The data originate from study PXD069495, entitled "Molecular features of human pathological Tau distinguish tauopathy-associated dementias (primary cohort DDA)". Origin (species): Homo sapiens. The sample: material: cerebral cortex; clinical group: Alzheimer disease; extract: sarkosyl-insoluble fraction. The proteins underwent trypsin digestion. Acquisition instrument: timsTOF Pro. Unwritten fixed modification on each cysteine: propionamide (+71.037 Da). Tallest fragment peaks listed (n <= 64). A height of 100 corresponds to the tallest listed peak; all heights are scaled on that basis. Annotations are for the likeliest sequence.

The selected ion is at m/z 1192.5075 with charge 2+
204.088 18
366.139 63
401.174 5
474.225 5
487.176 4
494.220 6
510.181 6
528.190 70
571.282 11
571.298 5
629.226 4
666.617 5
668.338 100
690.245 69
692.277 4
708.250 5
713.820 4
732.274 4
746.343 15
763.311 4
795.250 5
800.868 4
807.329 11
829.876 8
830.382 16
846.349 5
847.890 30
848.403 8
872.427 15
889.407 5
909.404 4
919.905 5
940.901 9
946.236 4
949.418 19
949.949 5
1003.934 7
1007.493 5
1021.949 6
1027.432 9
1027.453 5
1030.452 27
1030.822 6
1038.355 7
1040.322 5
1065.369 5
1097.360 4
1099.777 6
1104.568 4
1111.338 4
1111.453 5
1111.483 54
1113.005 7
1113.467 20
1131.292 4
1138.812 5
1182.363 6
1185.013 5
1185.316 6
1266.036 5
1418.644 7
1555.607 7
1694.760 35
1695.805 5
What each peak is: 474.23 y4+, 571.28 y5+ +P, 668.34 y6+ +P, 872.43 y8+ +GF, 807.33 b7-NH3+, 204.09 HexNAc oxonium, 366.14 HexHexNAc oxonium, 528.19 Hex2HexNAc oxonium, 746.34 Y0++, 847.89 Y1++, 949.42 Y2++, 1030.45 Y3++, 1111.48 Y4++, 1694.76 Y1+
Putative IDs:
- FEN[+892.3172]QTGFPPPDSR (0.90)
Bond coverage: 4 of 12
Protein match: Versican core protein (VCAN, P13611)
Residues: 328-340